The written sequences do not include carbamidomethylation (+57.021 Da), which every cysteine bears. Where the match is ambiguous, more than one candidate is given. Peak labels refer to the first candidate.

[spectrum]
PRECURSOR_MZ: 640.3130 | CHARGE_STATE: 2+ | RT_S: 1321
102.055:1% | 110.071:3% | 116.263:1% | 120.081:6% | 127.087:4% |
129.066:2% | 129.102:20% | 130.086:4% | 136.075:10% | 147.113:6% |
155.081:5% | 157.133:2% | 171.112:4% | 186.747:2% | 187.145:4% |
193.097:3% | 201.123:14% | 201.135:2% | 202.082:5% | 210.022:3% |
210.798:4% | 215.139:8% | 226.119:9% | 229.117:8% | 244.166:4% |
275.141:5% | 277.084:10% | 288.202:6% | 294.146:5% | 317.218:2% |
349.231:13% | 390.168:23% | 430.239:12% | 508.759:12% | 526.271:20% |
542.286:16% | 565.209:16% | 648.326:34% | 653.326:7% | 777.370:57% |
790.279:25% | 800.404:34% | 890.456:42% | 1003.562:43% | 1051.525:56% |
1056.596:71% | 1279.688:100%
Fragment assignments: y2 +LR at 288.202 | y6 at 648.326 | y7 +E at 777.370 | y8 +L at 890.456 | b2 +M[Oxidation]E at 277.084 | b3 +L at 390.168 | Imm-E at 102.055
Peptide candidates: {"M[Oxidation]ELLEGSSELR": 0.99}
Molecular formula: C52H90N14O21S; Matched intensity: 23%; Protein: C2 domain-containing protein (CHLRE_12g498950v5, A8JGI8); Residues: 73-83; Order not shown by the fragments: M1-E2, G6-E9, L10-R11

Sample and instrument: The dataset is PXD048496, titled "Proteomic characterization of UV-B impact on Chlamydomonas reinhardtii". Organism(s): Chlamydomonas reinhardtii. The sample: material: cells, membrane-enriched pellet; treatment: control (UV-B blocked); time: 16 h; medium: High Salt Medium. Enzyme: trypsin. The spectra were recorded on Q Exactive HF.